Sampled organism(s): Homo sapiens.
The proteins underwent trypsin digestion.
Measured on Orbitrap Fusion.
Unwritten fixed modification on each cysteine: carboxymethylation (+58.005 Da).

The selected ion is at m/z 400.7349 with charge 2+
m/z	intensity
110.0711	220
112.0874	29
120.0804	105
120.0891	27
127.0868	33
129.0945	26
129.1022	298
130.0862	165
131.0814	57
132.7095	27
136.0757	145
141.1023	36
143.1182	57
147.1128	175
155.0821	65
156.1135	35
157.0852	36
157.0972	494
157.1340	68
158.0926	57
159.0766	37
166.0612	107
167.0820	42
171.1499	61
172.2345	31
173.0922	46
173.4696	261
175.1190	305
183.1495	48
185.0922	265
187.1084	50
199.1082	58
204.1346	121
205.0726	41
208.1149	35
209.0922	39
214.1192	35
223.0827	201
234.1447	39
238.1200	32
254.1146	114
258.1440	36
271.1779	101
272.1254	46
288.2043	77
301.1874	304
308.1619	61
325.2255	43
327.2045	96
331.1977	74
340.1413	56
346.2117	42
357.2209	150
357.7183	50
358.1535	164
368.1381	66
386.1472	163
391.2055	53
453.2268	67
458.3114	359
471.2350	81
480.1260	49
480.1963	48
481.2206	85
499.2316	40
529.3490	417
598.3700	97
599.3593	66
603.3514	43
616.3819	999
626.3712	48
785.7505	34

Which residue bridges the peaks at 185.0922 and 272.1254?
The residue matching the gap of 87.0332 is serine (S), residue mass 87.0320.

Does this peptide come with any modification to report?
No, none to report.

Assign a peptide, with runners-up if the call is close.
SPSAGILR
Confidence: 99%

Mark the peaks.
112.09,imm(R-NH3)
131.08,int. SA-CO
157.10,a2
158.09,y1-NH3
159.08,int. SA
167.08,b2-H2O
175.12,y1
185.09,b2
254.11,b3-H2O
271.18,y2-NH3
272.13,b3
288.20,y2
357.22,y7^2+
458.31,y4
529.35,y5
598.37,y6-H2O
599.36,y6-NH3
616.38,y6

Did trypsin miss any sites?
Zero.

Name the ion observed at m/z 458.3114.
m/z 458.3114 is assigned as y4, that is, the last 4 residues (GILR), charge 1+.

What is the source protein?
Cell division cycle-associated protein 3 (CDCA3, Q99618), residues 29 to 36.